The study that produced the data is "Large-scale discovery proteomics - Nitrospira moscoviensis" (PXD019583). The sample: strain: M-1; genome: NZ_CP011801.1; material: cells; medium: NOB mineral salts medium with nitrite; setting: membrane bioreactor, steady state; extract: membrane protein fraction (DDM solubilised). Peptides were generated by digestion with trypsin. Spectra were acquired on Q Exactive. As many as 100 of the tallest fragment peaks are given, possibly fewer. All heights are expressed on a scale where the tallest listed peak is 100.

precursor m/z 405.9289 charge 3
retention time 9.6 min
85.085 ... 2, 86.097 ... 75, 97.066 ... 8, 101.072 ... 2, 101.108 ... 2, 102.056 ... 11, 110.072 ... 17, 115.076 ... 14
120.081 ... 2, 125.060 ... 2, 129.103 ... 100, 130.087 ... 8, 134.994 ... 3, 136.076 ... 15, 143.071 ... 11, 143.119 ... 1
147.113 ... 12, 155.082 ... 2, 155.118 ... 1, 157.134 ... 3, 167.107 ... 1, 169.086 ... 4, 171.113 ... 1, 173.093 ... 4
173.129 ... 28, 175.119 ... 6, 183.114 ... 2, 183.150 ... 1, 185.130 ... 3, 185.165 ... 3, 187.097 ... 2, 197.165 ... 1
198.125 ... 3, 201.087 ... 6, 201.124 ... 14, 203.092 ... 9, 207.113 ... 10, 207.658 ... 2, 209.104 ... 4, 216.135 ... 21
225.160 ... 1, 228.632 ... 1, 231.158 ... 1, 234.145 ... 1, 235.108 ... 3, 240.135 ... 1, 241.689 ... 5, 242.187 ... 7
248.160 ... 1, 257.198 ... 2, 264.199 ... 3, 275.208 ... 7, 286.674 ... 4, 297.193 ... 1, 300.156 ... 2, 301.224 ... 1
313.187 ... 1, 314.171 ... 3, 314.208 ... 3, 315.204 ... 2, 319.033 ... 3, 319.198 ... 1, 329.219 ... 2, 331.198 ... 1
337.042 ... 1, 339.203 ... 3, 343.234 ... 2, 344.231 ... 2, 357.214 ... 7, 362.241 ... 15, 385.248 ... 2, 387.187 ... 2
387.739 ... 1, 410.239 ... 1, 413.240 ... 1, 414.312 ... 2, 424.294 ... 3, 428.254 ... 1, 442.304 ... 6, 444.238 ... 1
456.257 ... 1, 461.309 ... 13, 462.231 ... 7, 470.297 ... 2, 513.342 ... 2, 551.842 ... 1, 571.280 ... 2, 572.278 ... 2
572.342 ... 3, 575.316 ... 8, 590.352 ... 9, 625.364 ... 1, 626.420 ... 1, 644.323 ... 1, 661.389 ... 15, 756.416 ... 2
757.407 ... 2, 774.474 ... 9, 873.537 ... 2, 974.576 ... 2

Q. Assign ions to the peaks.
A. y1-H2O at 129.103 | Imm-L/I at 86.097 | y6 at 661.389 | y3 at 362.241 | y4 at 461.309 | y1 at 147.113 | Imm-E at 102.056 | y5 at 590.352 | y7 at 774.474 | y1-NH3 at 130.087 | y2 at 275.208 | b2 at 242.187 | b4 at 442.304 | y5-H2O^2+ at 286.674 | y5-H2O at 572.342 | internal TVI at 314.208 | b4-H2O at 424.294 | internal IAE at 314.171 | y2-H2O at 257.198 | internal VSK at 315.204 | Imm-K at 101.108 | internal AEV at 300.156 | y8 at 873.537 | internal TVIA at 385.248 | y3-H2O at 344.231 | b3 at 343.234 | internal KTV at 329.219 | internal AEVS at 387.187 | y6^2+ at 331.198 | internal VIAE at 413.240 | internal VSK-H2O at 297.193 | y7^2+ at 387.739 | b6 at 626.420 | y4^2+ at 231.158 | y10^2+ at 551.842 | b2-NH3 at 225.160

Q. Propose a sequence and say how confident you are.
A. IKTVIAEVSKK, firm, 99%

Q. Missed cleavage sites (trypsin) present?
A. 2, C-terminal to K2 and K10.